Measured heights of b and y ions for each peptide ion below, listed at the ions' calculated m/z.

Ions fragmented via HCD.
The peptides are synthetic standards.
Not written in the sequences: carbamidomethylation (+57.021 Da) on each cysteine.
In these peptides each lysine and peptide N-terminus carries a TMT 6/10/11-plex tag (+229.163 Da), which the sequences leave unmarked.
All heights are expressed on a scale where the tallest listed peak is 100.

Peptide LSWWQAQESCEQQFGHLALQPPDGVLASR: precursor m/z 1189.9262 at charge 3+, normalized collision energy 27
175.119 5 y1
262.151 3 y2
333.188 3 y3
343.254 6 b1
430.286 4 b2
446.272 3 y4
602.362 30 y6
616.366 5 b3
737.412 6 y14++
765.923 3 y15++
802.445 5 b4
814.442 4 y8
911.495 100 y9
930.503 6 b5
967.516 3 y18++
1001.541 3 b6
1039.553 16 y10
1116.510 22 b16++
1129.599 5 b7
1152.637 11 y11
1173.052 14 b17++
1208.571 17 b18++
1223.674 19 y12
1265.113 17 b19++
1329.142 40 b20++
1336.758 7 y13
1483.708 3 b23++

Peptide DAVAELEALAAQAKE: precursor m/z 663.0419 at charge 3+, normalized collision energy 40
148.060 2 y1
345.197 3 b1
416.234 7 b2
505.318 28 y2
515.303 21 b3
576.355 34 y3
586.340 26 b4
704.414 19 y4
715.382 100 b5
775.451 25 y5
828.466 30 b6
846.488 17 y6
957.509 19 b7
959.572 4 y7
1028.546 20 b8
1141.630 1 b9

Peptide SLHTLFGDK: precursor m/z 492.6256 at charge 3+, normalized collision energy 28
284.176 36 b3++
334.700 100 b4++
348.200 8 y4++
376.276 28 y1
391.242 35 b5++
430.286 12 b2
455.266 2 y6++
464.776 14 b6++
491.303 13 y2
548.324 72 y3
550.801 4 b8++
567.345 19 b3
668.393 9 b4
695.393 95 y4
781.477 5 b5
808.477 17 y5
909.524 4 y6

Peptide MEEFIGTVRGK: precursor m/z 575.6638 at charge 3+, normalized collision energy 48
344.737 4 y4++
361.211 28 b1
376.276 24 y1
423.772 3 y6++
433.297 63 y2
480.314 3 y7++
490.253 49 b2
553.848 7 y8++
589.398 3 y3
618.369 4 y9++
619.296 100 b3
646.847 2 b9++
682.890 3 y10++
766.364 55 b4
789.514 2 y5
846.536 9 y6
879.448 9 b5
936.470 10 b6
959.620 6 y7
1037.517 2 b7
1106.688 3 y8

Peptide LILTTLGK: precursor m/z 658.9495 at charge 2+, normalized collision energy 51
343.254 100 b1
376.276 10 y1
433.297 21 y2
456.338 41 b2
546.381 8 y3
569.422 16 b3
647.429 6 y4
670.470 7 b4
748.477 4 y5
771.518 2 b5
861.561 2 y6

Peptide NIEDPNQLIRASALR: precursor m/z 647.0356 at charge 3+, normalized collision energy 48
175.119 100 y1
288.203 7 y2
337.209 2 y6++
344.213 79 b1
359.240 5 y3
393.751 2 y7++
446.272 9 y4
450.293 2 y8++
457.297 32 b2
514.322 2 y9++
517.309 19 y5
571.344 1 y10++
586.340 23 b3
619.870 24 y11++
701.367 56 b4
798.419 2 b5
912.462 4 b6

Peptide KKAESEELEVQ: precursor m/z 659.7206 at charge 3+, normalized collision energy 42
147.076 67 y1
246.145 16 y2
294.218 1 b1++
472.847 5 b2++
508.365 5 b3++
572.886 17 b4++
587.428 8 b1
616.403 10 b5++
680.924 44 b6++
745.445 100 b7++
801.987 20 b8++
866.508 15 b9++

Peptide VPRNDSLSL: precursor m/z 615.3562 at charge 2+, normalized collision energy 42
132.102 14 y1
219.134 23 y2
329.239 56 b1
348.721 7 b4++
402.714 3 y7++
406.235 100 b5++
426.291 2 b2
449.751 24 b6++
506.293 7 b7++
549.809 11 b8++
648.320 2 y6
804.421 2 y7
811.462 6 b5
898.494 5 b6
901.474 27 y8

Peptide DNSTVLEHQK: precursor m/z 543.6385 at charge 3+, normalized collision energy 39
321.200 54 y3++
345.197 9 b1
376.276 80 y1
385.722 4 y4++
442.264 5 y5++
459.240 11 b2
491.798 1 y6++
504.334 100 y2
546.272 16 b3
563.291 5 b8++
627.320 2 b9++
641.393 35 y3
647.320 61 b4
746.388 57 b5
770.436 14 y4
859.472 22 b6
883.520 6 y5
982.588 1 y6
988.515 20 b7